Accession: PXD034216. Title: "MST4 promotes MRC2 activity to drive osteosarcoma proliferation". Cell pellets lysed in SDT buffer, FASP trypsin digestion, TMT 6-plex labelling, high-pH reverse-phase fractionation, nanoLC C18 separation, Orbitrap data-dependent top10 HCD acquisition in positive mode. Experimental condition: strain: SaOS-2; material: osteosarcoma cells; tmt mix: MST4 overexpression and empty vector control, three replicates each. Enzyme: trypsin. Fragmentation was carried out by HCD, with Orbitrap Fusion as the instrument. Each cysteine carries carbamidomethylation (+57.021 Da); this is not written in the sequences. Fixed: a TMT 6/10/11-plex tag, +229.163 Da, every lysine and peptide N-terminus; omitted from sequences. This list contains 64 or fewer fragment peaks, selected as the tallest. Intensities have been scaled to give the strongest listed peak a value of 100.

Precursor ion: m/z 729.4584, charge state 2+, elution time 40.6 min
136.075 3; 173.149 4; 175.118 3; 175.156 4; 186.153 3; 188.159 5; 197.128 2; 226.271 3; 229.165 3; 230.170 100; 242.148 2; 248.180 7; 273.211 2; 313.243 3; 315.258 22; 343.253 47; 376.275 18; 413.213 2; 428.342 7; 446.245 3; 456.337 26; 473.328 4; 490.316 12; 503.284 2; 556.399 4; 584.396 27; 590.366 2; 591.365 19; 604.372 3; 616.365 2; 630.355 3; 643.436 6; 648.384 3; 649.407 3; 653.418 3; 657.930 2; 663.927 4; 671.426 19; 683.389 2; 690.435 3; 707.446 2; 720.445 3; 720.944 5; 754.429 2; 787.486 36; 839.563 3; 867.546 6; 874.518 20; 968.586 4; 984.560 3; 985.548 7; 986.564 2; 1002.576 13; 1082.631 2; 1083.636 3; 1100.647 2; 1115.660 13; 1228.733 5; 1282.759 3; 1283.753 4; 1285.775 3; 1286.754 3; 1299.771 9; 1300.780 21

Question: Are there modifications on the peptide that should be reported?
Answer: Modifications to report: none.

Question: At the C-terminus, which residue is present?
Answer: Lysine, written K.

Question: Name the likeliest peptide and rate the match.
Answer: LIQSPVTNK
Match confidence: very strong

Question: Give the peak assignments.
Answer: int PV = 197.128, whole tag = 230.170, int IQ = 242.148, a1 = 315.258, b1 = 343.253, y1 = 376.275, a2 = 428.342, b2 = 456.337, y2 = 490.316, a3 = 556.399, b3 = 584.396, y3 = 591.365, a4 = 643.436, b4-H2O = 653.418, b4 = 671.426, y4 = 690.435, p-H2O++ = 720.445, p-NH3++ = 720.944, y5 = 787.486, b6 = 867.546, y6 = 874.518, y7-H2O = 984.560, y7-NH3 = 985.548, y7 = 1002.576, b8 = 1082.631, y8 = 1115.660